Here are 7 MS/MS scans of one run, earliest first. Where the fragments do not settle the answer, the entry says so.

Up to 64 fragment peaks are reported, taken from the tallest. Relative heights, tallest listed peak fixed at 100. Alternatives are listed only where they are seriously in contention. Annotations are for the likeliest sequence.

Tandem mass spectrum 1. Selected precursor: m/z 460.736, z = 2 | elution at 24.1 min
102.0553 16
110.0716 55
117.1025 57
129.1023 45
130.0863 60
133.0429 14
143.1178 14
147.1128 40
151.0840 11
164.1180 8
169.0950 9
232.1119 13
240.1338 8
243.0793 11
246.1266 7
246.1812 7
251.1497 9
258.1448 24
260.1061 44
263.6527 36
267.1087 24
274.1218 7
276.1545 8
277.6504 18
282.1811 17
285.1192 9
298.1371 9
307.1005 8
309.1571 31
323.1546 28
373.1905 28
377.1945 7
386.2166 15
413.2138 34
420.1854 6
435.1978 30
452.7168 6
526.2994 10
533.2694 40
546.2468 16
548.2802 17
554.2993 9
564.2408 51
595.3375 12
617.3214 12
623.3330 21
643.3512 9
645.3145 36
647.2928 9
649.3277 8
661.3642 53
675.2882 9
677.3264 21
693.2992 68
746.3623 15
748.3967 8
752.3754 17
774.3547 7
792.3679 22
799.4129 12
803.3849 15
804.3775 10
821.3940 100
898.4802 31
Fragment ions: imm H 110.0716, y1-H2O 129.1023, y1-NH3 130.0863, imm C(cam) 133.0429, y1 147.1128, a2 232.1119, b2 260.1061, y2 298.1371, b3 373.1905, y3 435.1978, y4 548.2802, a5 595.3375, b5 623.3330, y5-H2O 643.3512, y5 661.3642, a6 746.3623, b6 774.3547, y6-H2O 803.3849, y6 821.3940
Rank 1: VC(+57.02)LLHEK with a sodium ion in place of a proton (+21.982 Da) (unlocalised) (prob. 90%)
Protein's organism: Mus musculus
Precursor neutral mass: 919.457 Da

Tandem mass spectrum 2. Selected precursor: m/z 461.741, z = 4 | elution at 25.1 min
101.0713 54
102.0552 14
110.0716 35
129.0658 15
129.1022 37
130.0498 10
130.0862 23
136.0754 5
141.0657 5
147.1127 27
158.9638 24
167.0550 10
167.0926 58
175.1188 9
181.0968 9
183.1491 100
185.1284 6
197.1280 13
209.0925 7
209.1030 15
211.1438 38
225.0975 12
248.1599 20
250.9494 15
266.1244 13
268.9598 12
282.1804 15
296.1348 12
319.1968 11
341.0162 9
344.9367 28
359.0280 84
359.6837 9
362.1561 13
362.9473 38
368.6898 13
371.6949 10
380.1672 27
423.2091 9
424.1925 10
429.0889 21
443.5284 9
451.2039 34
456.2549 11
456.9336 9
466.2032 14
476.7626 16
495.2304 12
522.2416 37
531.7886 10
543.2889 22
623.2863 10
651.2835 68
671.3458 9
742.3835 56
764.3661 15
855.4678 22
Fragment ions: imm Q 101.0713, imm E 102.0552, imm H 110.0716, y1-H2O 129.1022, y1-NH3 130.0862, y1 147.1127, b2-H2O 225.0975, y2 248.1599, PLA internal 282.1804, SHA internal 296.1348, y3 319.1968, b3-H2O 362.1561, y7^2 371.6949, b3 380.1672, a4 423.2091, AQSH internal 424.1925, b4 451.2039, y4 456.2549, y9^2 476.7626, b5 522.2416, y10-H2O^2 531.7886, y5 543.2889, a6 623.2863, b6 651.2835, y6 671.3458, y7 742.3835, b7 764.3661, y8 855.4678
Rank 1: (+57.02)-GQHAAEIQPLAQSHATK (prob. 55%); GQH(+57.02)AAEIQPLAQSHATK (prob. 15%)
The site of the modification is ambiguous.
Precursor neutral mass: 1842.935 Da

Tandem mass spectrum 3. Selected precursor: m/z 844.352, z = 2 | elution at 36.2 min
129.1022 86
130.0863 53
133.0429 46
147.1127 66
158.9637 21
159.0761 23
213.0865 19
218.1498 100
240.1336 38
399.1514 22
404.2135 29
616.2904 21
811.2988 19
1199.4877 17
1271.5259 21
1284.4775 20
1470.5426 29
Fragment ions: y1-H2O 129.1022, y1-NH3 130.0863, imm C(cam) 133.0429, y1 147.1127, b2 159.0761, PD internal 213.0865, y2 218.1498, b3-H2O 240.1336, PDAD internal 399.1514, y4 404.2135, y6 616.2904, b8 811.2988, y11 1199.4877, b12 1284.4775, b14 1470.5426
Rank 1: GTVC(+57.02)AANDFNPDADAK, carrying a sodium ion in place of a proton (+21.982 Da) at an undetermined site (prob. 40%)
Precursor neutral mass: 1686.689 Da

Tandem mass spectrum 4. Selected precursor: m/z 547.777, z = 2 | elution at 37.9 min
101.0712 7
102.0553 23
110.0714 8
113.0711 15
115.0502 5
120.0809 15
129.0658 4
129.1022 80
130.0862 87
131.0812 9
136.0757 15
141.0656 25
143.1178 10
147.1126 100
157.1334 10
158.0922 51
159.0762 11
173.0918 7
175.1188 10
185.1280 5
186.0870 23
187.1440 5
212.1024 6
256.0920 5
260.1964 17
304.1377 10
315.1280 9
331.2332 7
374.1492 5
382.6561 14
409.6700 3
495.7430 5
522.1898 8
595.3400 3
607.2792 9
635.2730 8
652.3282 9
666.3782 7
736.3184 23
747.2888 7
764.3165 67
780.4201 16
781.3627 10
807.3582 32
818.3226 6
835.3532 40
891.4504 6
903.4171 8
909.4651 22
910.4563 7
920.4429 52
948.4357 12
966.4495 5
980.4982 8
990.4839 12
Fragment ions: imm E 102.0553, y1-H2O 129.1022, y1-NH3 130.0862, y1 147.1126, AI-CO internal 157.1334, a2 158.0922, AI internal 185.1280, b2 186.0870, y2 260.1964, b3 315.1280, y3 331.2332, y5 595.3400, y6 666.3782, a7 736.3184, b7-NH3 747.2888, b7 764.3165, y7 780.4201, a8 807.3582, b8-NH3 818.3226, b8 835.3532, y8-H2O 891.4504, y8 909.4651, a9 920.4429, b9 948.4357, y9 980.4982
Rank 1: NAENAIEALK and a sodium ion in place of a proton (+21.982 Da), position not fixed by the fragments (prob. 90%)
Precursor neutral mass: 1093.539 Da

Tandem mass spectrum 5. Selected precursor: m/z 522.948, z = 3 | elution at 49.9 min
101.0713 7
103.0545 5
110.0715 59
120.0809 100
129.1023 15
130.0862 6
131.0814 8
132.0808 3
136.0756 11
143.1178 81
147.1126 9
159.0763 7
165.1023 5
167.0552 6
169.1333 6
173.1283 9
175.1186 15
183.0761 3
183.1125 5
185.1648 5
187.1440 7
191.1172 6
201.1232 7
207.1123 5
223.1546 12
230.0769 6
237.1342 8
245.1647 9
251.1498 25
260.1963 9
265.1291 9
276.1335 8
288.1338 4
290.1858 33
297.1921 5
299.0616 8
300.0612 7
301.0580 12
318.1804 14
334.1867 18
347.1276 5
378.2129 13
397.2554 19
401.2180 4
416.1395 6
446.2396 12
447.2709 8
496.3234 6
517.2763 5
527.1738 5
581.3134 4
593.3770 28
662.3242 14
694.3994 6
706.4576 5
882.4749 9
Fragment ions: imm Q 101.0713, imm H 110.0715, imm F 120.0809, y1-H2O 129.1023, y1-NH3 130.0862, a1 143.1178, y1 147.1126, HL-CO internal 223.1546, DN internal 230.0769, VH internal 237.1342, HL internal 251.1498, y2 260.1963, FQ internal 276.1335, a2 290.1858, y5^2 297.1921, b2 318.1804, PVH internal 334.1867, y3 397.2554, ADND internal 416.1395, b3 446.2396, LPVH internal 447.2709, y4 496.3234, b4 517.2763, y5 593.3770, y6 706.4576
Rank 1: (+57.02)-LFQADNDLPVHLK (prob. 70%)
Precursor neutral mass: 1565.822 Da

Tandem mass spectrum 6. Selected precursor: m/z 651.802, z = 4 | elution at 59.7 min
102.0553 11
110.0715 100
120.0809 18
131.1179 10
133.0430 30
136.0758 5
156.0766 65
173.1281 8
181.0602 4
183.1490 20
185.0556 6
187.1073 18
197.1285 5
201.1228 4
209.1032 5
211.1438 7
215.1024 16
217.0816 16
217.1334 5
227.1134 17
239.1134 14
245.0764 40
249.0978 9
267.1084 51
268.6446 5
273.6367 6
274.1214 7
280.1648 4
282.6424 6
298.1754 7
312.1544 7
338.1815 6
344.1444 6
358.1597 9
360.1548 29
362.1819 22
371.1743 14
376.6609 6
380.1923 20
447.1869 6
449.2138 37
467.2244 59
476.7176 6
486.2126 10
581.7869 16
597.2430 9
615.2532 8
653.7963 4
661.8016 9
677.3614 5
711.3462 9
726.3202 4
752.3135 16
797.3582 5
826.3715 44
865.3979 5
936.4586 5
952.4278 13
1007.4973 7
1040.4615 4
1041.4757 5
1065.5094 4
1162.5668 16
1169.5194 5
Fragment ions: imm E 102.0553, imm H 110.0715, imm F 120.0809, imm C(cam) 133.0430, y1 156.0766, IS-CO internal 173.1281, PI-CO internal 183.1490, DV-CO internal 187.1073, IS internal 201.1228, y2-H2O 209.1032, PI internal 211.1438, DV internal 215.1024, DE-CO internal 217.0816, y2 227.1134, a2 239.1134, DE internal 245.0764, b2-H2O 249.0978, b2 267.1084, b5-H2O^2 273.6367, IC(+57.02) internal 274.1214, ISP-H2O internal 280.1648, b5^2 282.6424, ISP internal 298.1754, SLH internal 338.1815, VDE internal 344.1444, DEI internal 358.1597, PFD internal 360.1548, b3-H2O 362.1819, IC(+57.02)P internal 371.1743, y6^2 376.6609, b3 380.1923, SPFD internal 447.1869, b4-H2O 449.2138, b4 467.2244, y8^2 476.7176, y4 486.2126, y10^2 581.7869, y5-H2O 597.2430, y5 615.2532, y11^2 661.8016, PISLHE internal 677.3614, b6 711.3462, y6 752.3135, b7 826.3715, y7 865.3979, y8 952.4278, b9 1040.4615, y9 1065.5094, y10 1162.5668, b10 1169.5194
Rank 1: HEISPFDVDEIC(+57.02)PISLHEMQAH (prob. 99%)
Theoretical neutral mass: 2603.1785 Da
Share of listed intensity explained: 92%
Protein's organism: Mus musculus
Precursor neutral mass: 2603.179 Da
Order not shown by the fragments: H1-E2, V8-D9, M19-Q20

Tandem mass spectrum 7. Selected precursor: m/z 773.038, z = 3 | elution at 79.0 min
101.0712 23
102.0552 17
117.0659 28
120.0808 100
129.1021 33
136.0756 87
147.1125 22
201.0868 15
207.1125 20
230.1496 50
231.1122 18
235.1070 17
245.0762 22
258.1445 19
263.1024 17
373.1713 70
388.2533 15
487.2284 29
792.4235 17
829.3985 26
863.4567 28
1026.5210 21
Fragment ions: imm Q 101.0712, imm E 102.0552, a1 117.0659, imm F 120.0808, y1-H2O 129.1021, imm Y 136.0756, y1 147.1125, EA internal 201.0868, AY-CO internal 207.1125, a2 230.1496, AY internal 235.1070, DE internal 245.0762, b2 258.1445, FD internal 263.1024, b3 373.1713, y3 388.2533, y6 792.4235, b8 829.3985, y7 863.4567, y8 1026.5210
Rank 1: (+57.02)-SLDLSGQAFDEAYAEFQQLK (prob. 35%)
Precursor neutral mass: 2316.092 Da

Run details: In terms of species, the sample is from Mus musculus. Label-free proteomics of skeletal muscle from mdxmTR mice, a Duchenne muscular dystrophy model lacking dystrophin and the telomerase RNA component. Muscle homogenised in ammonium bicarbonate, desalted, RapiGest denaturation, TCEP reduction, iodoacetamide alkylation, overnight trypsin digestion; nano-LC (Ultimate 3000, 120 min) on Q Exactive, DDA top-10, HCD NCE 30. Cleaved with trypsin. Acquisition instrument: Q Exactive.